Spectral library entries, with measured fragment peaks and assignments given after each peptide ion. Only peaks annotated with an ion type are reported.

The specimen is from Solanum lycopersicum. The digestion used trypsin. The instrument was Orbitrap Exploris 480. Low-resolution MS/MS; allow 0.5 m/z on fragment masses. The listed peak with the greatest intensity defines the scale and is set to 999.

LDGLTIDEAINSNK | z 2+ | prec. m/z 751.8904
129.11	145	y1-H2O+
201.12	193	a2+
229.13	416	b2+
258.11	121	a3+
261.15	141	y2+
286.14	999	b3+
330.17	113	y3-H2O+
348.18	206	y3+
371.20	356	a4+
399.16	101	b4+
445.14	170	y4-NH3+
462.22	512	y4+
482.27	237	b5-H2O+
500.21	105	b5+
575.31	323	y5+
646.31	211	y6+
757.35	111	y7-H2O+
775.39	293	y7+
890.41	908	y8+
891.45	303	y8+ M+1
1003.47	582	y9+
1004.45	202	y9+ M+1
1087.49	102	y10-NH3+
1104.56	906	y10+
1105.53	302	y10+ M+1
1274.69	137	y12+
Estimated confidence: almost certain